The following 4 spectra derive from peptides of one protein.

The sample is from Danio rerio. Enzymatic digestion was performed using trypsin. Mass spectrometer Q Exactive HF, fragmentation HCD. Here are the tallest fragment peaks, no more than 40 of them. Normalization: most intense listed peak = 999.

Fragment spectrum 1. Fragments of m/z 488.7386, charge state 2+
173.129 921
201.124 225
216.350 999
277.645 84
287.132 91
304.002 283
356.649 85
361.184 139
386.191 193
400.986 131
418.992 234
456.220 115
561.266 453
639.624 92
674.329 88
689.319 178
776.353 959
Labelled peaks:
173.129,a2
201.124,b2
287.132,y2-NH3
361.184,y3
561.266,y5
689.319,y6
776.353,y7
Proposed peptide: SLSQAEGER
Match probability: 0.99

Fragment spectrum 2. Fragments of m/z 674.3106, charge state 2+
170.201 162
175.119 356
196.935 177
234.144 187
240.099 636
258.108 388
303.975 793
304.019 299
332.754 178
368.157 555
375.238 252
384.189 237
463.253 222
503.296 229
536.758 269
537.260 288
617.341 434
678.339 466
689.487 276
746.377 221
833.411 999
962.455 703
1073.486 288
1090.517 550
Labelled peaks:
175.119,y1
240.099,b2-H2O
258.108,b2
368.157,b3-H2O
375.238,y3
503.296,y4
536.758,y9-H2O++
537.260,y9-H2O++ M+1
617.341,y5
746.377,y6
833.411,y7
962.455,y8
1073.486,y9-NH3
1090.517,y9
Proposed peptide: EQQESENQSLR
Match probability: 0.99

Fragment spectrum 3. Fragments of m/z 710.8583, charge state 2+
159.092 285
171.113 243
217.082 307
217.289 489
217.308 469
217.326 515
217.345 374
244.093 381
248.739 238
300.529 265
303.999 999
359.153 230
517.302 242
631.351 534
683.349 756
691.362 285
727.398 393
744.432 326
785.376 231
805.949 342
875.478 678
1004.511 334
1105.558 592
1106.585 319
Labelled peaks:
217.082,b2
517.302,y4
631.351,y5
727.398,y6-NH3
744.432,y6
875.478,y7
1004.511,y8
1105.558,y9
Proposed peptide: DTVTEMINLQTR
Match probability: 0.99

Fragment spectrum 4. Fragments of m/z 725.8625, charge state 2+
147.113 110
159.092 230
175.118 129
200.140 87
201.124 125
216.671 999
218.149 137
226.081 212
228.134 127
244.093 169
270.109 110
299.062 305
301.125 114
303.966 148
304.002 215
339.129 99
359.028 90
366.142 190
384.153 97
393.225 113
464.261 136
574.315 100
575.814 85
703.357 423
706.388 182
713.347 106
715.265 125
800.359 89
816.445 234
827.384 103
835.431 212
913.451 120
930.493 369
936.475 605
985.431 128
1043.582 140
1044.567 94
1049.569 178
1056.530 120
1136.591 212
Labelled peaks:
175.118,y1
226.081,b2-H2O
244.093,b2
384.153,b4-H2O
393.225,y3
464.261,y4
706.388,y6
835.431,y7
936.475,y8
1049.569,y9
1136.591,y10
Proposed peptide: ENASLTEELAAFR
Match probability: 0.99

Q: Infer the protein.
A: Rootletin isoform X1 (crocc, A0AC58IFC5).